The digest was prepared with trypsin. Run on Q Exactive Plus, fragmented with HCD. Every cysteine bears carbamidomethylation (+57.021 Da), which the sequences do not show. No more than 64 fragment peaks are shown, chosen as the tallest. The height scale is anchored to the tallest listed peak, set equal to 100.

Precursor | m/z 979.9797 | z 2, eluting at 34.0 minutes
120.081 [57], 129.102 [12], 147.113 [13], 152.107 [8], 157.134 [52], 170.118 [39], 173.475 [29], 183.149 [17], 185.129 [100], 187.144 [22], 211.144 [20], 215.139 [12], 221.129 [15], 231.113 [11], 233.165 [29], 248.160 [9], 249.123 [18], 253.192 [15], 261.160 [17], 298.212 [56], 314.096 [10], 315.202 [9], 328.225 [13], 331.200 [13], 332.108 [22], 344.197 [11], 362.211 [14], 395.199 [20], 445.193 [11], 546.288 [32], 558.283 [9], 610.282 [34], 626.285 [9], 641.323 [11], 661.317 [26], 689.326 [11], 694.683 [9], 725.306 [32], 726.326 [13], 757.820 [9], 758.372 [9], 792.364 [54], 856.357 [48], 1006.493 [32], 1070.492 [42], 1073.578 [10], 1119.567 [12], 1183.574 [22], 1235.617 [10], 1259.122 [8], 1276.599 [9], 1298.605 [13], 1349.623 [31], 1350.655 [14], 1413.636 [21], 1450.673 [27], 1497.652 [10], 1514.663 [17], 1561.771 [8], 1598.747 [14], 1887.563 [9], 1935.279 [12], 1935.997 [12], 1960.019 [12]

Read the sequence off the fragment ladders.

The precursor sits at m/z 979.9797 with charge 2+, so the neutral mass is 1957.945 Da.

y-ion series, C-terminus onward, starting at 19.018 (water plus a proton):
y1 147.113: +128.095 = K
y2 248.160: +101.047 = T
y3 395.199: +147.039 = M(+15.99)
y5 610.282: +215.083 = a gap, perhaps N + T, or Q + S
y6 725.306: +115.024 = D
y7 856.357: +131.051 = M
y? 1070.492: +214.135 = a gap, perhaps L/I + T
y? 1183.574: +113.082 = L/I
y? 1298.605: +115.031 = D
y? 1413.636: +115.031 = D
Last y -> MH+ (whole peptide): 545.32 = an unread stretch

b series, read from the N-terminus, beginning at a proton (1.007):
b2 185.129: +184.122 = a gap, perhaps A + L/I
b3 298.212: +113.083 = L/I

Given the precursor mass, the b ion at 298.212 and the y ion at 1413.636 break bonds that are 248.11 apart: a gap, perhaps F + T

Combined: <184.122>L<248.11>DDL<214.135>MD<215.083>M(+15.99)TK. These steps give only the mass of each gap. L is written for L/I.

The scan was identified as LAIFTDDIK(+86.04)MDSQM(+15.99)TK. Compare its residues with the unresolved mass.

184.122: LA, 184.121 by calculation
248.11: FT, 248.116 by calculation
214.135: K(+86.04), 214.132 by calculation
215.083: SQ, 215.091 by calculation
Peptide mass: 1957.938 Da (calculated).

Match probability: 0.90
Fragment ions: 147.113: y1 +K, 248.160: y2 +T, 395.199: y3 +M(+15.99), 610.282: y5 +SQ, 725.306: y6 +D, 856.357: y7 +M, 1070.492: y8 +K(+86.04), 1183.574: y9 +I, 1298.605: y10 +D, 1413.636: y11 +D, 1514.663: y12 +T, 185.129: b2 +LA, 298.212: b3 +I, 129.102: y1-H2O, 331.200: y3-CH4SO, 546.288: y5-CH4SO, 661.317: y6-CH4SO, 1006.493: y8-CH4SO, 1119.567: y9-CH4SO, 1349.623: y11-CH4SO, 1450.673: y12-CH4SO, 1497.652: y12-NH3, 758.372: b7-H2O, 157.134: a2, 221.129: internal FT-CO, 231.113: internal FT-H2O, 233.165: internal IF-CO, 249.123: internal FT, 261.160: internal IF, 328.225: internal IK(+86.04), 332.108: internal TDD, 344.197: internal IFT-H2O, 362.211: internal IFT, 445.193: internal TDDI, 120.081: imm(F)